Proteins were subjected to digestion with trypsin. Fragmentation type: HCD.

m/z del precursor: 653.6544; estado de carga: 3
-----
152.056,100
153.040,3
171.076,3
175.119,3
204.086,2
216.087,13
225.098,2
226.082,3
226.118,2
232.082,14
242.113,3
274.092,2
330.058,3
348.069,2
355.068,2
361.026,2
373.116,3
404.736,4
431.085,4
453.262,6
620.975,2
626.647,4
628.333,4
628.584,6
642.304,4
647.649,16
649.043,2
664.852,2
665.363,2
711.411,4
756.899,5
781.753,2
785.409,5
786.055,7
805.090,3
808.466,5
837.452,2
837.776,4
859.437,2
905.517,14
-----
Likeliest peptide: QNM[Oxidation]GPSGQTHPPPQTLPR
Posterior probability: 0.90
PTMs: oxidation on M3
Precursor mass error: -0.8 ppm
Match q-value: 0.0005
Precursor neutral mass: 1957.941 Da
Order not fixed by the main ion series: Q1-M3, P5-S6, G7-H10, P13-P17
Fragment ions: y1 175.119, b2-H2O 225.098, b2-NH3 226.082, int GPS 242.113, b3-NH3 373.116, y7^2 404.736, y8^2 453.262, precursor-H2O^3 647.649, y12^2 664.852, y6 711.411, y14^2 756.899, y15^2 785.409, y7 808.466, y8 905.517